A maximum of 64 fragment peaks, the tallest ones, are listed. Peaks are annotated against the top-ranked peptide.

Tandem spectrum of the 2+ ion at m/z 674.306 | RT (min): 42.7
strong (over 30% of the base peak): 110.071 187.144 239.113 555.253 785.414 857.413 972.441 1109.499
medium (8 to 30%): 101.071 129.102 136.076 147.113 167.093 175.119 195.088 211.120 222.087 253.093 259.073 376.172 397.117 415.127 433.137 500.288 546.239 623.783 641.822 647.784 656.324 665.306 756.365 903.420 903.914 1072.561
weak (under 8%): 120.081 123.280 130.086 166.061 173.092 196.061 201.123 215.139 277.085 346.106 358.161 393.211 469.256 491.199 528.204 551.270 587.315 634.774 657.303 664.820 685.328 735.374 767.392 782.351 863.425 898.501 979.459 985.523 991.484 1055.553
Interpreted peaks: y1 at 175.119; y3 at 469.256; y5 at 685.328; y6 at 756.365; y7 at 857.413; y8 at 972.441; y9 at 1109.499; y9(2+) at 555.253; y10(2+) at 623.783; b2 at 239.113; b3 at 376.172; b4 at 491.199; b3-H2O at 358.161; a2 at 211.120; parent-H2O(2+) at 665.306; internal TA at 173.092; internal HD at 253.093; H immonium at 110.071; F immonium at 120.081
Proposed sequence: THHDTASEFFR
Confidence in the match: 99%
Modified residues: none; Formula: C59H82N18O19; Calculated mass: 1346.6004 Da; Bond coverage: 8 of 10; Source protein: Methionine--tRNA ligase (metG, A0A6N2TRH2); Residues: 103-113; Neutral mass: 1346.597 Da

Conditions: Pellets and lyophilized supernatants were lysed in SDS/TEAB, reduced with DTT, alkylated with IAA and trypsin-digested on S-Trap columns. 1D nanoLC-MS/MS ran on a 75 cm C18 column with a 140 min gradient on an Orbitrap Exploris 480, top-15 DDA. The peptides come from proteins digested with trypsin. Instrument: Orbitrap Exploris 480, HCD.